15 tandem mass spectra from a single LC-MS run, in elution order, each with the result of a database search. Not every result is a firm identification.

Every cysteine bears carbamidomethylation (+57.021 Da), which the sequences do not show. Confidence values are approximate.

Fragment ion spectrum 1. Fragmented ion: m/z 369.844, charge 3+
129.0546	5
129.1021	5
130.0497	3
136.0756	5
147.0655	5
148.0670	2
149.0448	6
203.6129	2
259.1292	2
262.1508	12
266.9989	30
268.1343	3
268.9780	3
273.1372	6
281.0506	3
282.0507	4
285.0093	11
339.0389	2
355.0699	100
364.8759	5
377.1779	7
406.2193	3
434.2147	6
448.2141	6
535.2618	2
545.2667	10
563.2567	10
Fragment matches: 262.1508 y2 | 545.2667 y5 | 563.2567 b5 | 377.1779 y3 | 448.2141 y4 | 434.2147 b4 | 273.1372 y5^2 | 136.0756 imm(Y) | 406.2193 a4 | 535.2618 a5
Candidate: GRGYEPADSR [probable, 95%]

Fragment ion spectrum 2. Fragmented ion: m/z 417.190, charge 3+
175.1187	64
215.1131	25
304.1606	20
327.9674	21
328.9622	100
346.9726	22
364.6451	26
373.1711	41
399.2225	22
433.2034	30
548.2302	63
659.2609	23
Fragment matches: 175.1187 y1 | 548.2302 y4 | 373.1711 b3 | 433.2034 y3 | 659.2609 y5-H2O | 304.1606 y2
Candidate: DKEISEDEER [probable, 95%]

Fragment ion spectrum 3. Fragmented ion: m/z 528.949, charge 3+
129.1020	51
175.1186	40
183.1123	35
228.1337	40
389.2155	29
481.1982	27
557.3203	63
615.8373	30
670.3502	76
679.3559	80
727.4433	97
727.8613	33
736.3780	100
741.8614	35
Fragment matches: 736.3780 y13^2 | 727.4433 y6 | 679.3559 y12^2 | 670.3502 y12-H2O^2 | 557.3203 y10^2 | 228.1337 b2 | 175.1186 y1 | 727.8613 y13-NH3^2 | 389.2155 y3
Candidate: LNEDSNGKPLKVDR [probable, 90%]

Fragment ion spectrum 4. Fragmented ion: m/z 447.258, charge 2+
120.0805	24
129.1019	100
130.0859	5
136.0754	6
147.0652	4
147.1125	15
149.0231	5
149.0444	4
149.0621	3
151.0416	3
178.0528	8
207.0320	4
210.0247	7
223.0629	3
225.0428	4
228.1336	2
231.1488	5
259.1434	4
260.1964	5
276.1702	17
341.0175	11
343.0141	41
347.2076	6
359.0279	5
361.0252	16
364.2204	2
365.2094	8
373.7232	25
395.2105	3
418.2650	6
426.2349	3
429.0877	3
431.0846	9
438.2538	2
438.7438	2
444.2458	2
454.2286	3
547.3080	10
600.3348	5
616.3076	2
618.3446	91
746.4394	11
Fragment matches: 129.1019 y1-H2O | 618.3446 y6 | 373.7232 y7^2 | 120.0805 imm(F) | 276.1702 b2 | 147.1125 y1 | 746.4394 y7 | 547.3080 y5 | 365.2094 y7-NH3^2 | 418.2650 y4 | 347.2076 b3 | 600.3348 y6-H2O | 260.1964 y2 | 130.0859 y1-NH3 | 259.1434 b2-NH3 | 438.7438 parent-NH3^2 | 438.2538 parent-H2O^2 | 616.3076 b6-H2O
Candidate: FKAEASLK [probable, 95%]

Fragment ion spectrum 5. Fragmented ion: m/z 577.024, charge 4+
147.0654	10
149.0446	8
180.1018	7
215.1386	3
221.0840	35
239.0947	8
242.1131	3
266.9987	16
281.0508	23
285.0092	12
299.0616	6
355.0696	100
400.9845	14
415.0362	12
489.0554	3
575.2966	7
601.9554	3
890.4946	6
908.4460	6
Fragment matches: -
Candidate: no confident match

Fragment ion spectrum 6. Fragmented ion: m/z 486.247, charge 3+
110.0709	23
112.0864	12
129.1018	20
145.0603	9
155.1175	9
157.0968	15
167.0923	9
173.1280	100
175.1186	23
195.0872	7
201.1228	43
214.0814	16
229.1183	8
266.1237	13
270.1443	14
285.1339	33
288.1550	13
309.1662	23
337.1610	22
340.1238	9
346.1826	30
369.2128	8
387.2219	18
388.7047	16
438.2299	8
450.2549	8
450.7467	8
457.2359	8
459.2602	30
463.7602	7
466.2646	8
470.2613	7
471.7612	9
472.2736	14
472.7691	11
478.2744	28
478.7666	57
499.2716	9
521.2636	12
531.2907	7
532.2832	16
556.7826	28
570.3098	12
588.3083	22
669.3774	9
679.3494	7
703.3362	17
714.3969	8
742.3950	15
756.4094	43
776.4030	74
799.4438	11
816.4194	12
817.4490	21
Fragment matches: 776.4030 y8 | 556.7826 y12^2 | 175.1186 y1 | 110.0709 imm(H) | 337.1610 int. AAGH | 388.7047 y8^2 | 532.2832 y6 | 214.0814 b3-H2O | 270.1443 int. SSL-H2O | 288.1550 int. SSL | 266.1237 int. AGH | 112.0864 imm(R-NH3) | 521.2636 y11^2 | 145.0603 b2 | 457.2359 y9^2 | 438.2299 y14^3 | 679.3494 y7
Candidate: GSSLAAGHPFAATGGR [secure, 98%]

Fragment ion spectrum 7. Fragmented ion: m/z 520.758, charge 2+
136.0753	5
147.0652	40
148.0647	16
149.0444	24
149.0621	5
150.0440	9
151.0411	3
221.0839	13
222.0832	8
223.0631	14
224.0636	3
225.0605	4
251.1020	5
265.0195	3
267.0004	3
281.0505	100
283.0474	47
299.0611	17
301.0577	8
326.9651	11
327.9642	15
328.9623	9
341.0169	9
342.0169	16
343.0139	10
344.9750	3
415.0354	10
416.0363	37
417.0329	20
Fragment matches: -
Candidate: not identified

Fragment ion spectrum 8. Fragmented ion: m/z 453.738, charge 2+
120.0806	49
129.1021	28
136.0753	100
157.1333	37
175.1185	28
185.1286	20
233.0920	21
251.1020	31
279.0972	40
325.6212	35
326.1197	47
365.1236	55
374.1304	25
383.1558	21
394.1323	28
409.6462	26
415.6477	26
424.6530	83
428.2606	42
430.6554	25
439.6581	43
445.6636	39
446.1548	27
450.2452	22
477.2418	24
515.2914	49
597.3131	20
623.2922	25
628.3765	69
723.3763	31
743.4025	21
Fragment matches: 136.0753 imm(Y) | 628.3765 y6 | 515.2914 y5 | 428.2606 y4 | 279.0972 b2 | 251.1020 a2 | 175.1185 y1 | 743.4025 y7
Candidate: YDLSPVGR [probable, 95%]

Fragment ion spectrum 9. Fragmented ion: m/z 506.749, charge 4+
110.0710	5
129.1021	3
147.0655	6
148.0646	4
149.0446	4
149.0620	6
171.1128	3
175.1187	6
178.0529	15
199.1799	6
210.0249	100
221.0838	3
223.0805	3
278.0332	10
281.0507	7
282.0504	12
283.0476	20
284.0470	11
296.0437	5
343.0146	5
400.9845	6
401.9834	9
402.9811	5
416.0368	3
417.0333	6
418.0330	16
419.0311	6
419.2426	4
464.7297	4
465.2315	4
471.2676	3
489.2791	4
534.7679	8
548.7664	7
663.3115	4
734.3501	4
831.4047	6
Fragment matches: 548.7664 b10^2 | 175.1187 y1 | 831.4047 y7 | 110.0710 imm(H) | 663.3115 y5 | 465.2315 y8^2 isotope | 419.2426 y3 | 464.7297 y8^2 | 734.3501 y6
Candidate: HSSIKEEEGVPPADEMIR [probable, 90%]

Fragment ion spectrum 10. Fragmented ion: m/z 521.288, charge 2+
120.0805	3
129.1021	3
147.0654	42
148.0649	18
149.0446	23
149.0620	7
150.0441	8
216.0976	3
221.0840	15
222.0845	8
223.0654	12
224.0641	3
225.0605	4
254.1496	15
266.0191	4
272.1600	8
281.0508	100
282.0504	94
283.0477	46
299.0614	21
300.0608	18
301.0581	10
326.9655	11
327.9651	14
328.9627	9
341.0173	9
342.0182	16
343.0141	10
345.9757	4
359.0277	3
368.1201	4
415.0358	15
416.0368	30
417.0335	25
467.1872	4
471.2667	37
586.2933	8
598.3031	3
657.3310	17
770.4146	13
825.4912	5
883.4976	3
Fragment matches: 471.2667 y5 | 657.3310 y7 | 254.1496 b3-H2O | 770.4146 y8 | 272.1600 b3 | 586.2933 y6 | 883.4976 y9
Candidate: ASILADPAGAR [probable, 90%]

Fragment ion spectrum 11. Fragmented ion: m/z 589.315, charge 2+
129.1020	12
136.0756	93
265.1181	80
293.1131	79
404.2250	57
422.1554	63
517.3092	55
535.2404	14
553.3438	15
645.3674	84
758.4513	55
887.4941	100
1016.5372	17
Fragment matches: -
Candidate: no reliable match
Part of the spectrum fits: YEELQITAGR (2+, m/z 590.30): 293.1131 b2 | 404.2250 y4 | 422.1554 b3 | 517.3092 y5 | 535.2404 b4 | 645.3674 y6 | 758.4513 y7 | 887.4941 y8 | 1016.5372 y9

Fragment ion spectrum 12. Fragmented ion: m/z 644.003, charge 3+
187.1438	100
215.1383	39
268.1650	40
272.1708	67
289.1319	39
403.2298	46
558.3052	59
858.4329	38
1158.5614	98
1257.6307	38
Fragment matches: 187.1438 a2 | 1158.5614 y10 | 403.2298 y3 | 268.1650 b3-H2O | 215.1383 b2 | 289.1319 int. CK | 858.4329 y15^2 | 1257.6307 y11
Candidate: ITAVCKVPDESEVVVER [probable, 90%]

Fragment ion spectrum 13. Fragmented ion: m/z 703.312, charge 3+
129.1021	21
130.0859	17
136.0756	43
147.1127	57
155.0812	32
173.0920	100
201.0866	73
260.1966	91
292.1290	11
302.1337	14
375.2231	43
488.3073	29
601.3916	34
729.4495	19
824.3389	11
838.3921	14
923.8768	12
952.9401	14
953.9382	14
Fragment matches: -
Candidate: unknown

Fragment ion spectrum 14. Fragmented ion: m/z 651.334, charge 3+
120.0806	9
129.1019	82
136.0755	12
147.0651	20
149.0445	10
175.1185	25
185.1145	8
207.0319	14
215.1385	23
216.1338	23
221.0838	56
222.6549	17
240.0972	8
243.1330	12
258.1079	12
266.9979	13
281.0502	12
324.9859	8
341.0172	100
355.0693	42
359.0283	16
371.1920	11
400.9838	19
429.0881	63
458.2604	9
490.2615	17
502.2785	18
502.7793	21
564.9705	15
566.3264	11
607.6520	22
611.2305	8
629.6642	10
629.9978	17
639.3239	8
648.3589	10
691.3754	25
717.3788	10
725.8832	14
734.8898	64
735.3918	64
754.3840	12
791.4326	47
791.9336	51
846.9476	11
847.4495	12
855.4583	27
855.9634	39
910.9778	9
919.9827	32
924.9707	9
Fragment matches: -
Candidate: not identified

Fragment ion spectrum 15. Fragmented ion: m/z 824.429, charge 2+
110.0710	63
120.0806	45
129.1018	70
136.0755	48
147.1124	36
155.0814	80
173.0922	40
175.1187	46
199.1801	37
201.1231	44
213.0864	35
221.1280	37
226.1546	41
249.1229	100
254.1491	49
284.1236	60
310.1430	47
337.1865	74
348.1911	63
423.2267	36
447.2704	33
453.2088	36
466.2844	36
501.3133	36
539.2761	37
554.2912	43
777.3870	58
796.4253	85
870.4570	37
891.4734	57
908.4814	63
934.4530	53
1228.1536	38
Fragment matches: -
Candidate: no reliable match

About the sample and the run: Proteolytic enzyme: trypsin. MS/MS acquired on Orbitrap Astral.